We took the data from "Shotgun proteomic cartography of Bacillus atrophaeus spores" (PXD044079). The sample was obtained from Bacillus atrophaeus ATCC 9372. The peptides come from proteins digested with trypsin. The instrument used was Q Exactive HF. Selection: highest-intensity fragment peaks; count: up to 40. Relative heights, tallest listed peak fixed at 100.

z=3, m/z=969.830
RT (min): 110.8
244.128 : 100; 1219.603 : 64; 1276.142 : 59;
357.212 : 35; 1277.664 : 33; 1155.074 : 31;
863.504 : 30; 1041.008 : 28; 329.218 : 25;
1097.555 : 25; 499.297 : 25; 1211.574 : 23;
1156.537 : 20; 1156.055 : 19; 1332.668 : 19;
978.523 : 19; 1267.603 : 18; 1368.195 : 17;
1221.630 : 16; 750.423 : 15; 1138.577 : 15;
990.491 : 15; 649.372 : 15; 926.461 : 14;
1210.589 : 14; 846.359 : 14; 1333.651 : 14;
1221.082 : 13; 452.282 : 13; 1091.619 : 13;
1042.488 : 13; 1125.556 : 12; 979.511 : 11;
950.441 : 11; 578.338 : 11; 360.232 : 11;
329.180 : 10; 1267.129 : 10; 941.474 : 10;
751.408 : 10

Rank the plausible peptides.
TAAILEDLTEEQMNKEIDLTAAFGRK
Reliability: almost certain, 99%

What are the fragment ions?
244.128 is b_3 | 329.218 is a_4 | 357.212 is b_4 | 360.232 is y_3 | 452.282 is b_5-H2O | 578.338 is y_5 | 649.372 is y_6 | 750.423 is y_7 | 863.504 is y_8 | 978.523 is y_9 | 990.491 is y_17^2+ | 1041.008 is y_18^2+ | 1091.619 is y_10 | 1097.555 is y_19^2+ | 1155.074 is y_20^2+ | 1210.589 is y_21-H2O^2+ | 1219.603 is y_21^2+ | 1267.129 is y_22-H2O^2+ | 1267.603 is y_22-NH3^2+ | 1276.142 is y_22^2+ | 1332.668 is y_23^2+ | 1368.195 is y_24^2+

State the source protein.
DinB family protein (BATR1942_03850, A0ABN3Z924), residues 89 to 114.